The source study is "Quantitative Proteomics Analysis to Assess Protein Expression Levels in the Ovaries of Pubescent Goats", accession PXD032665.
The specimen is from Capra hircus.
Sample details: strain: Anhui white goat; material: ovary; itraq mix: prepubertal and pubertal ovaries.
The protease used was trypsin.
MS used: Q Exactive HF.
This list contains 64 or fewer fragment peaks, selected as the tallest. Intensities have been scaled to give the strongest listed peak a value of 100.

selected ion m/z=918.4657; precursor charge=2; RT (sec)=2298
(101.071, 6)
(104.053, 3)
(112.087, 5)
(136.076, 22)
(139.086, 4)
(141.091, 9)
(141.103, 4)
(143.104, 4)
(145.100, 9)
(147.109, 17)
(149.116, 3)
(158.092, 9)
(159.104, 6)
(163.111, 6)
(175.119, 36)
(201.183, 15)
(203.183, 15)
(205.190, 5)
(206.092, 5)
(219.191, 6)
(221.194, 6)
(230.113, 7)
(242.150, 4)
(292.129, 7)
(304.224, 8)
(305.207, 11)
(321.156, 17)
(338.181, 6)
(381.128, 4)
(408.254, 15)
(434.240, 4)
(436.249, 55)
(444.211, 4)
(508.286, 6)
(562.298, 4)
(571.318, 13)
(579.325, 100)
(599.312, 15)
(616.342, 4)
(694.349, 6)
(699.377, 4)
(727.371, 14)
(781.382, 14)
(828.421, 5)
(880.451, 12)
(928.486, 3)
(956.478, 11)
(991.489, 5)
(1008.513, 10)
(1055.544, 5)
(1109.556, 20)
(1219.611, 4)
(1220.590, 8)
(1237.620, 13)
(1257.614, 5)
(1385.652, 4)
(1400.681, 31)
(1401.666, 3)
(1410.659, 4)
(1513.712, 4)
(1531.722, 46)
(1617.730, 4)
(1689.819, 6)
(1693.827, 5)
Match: [+304.2054]-MYQTQVSDAGLYR, 99%
Elemental formula: C73[13C]7H126N21[15N]O25S | Theoretical neutral mass: 1834.9190 Da | Error: -1.2 ppm | Order not shown by the fragments: none
Identified fragments:
immonium Q: 101.071
immonium M: 104.053
immonium R-NH3: 112.087
immonium Y: 136.076
y1-NH3: 158.092
y1: 175.119
internal QT: 230.113
internal AGL: 242.150
internal YQ: 292.129
y2-NH3: 321.156
y2: 338.181
a1: 408.254
y3-NH3: 434.240
b1: 436.249
y4: 508.286
y5-NH3: 562.298
a2: 571.318
y5: 579.325
b2: 599.312
y6: 694.349
a3: 699.377
b3: 727.371
y7: 781.382
b4: 828.421
y8: 880.451
a5: 928.486
b5: 956.478
y9-NH3: 991.489
y9: 1008.513
b6: 1055.544
y10: 1109.556
y11-H2O: 1219.611
y11-NH3: 1220.590
y11: 1237.620
b8: 1257.614
b10: 1385.652
y12: 1400.681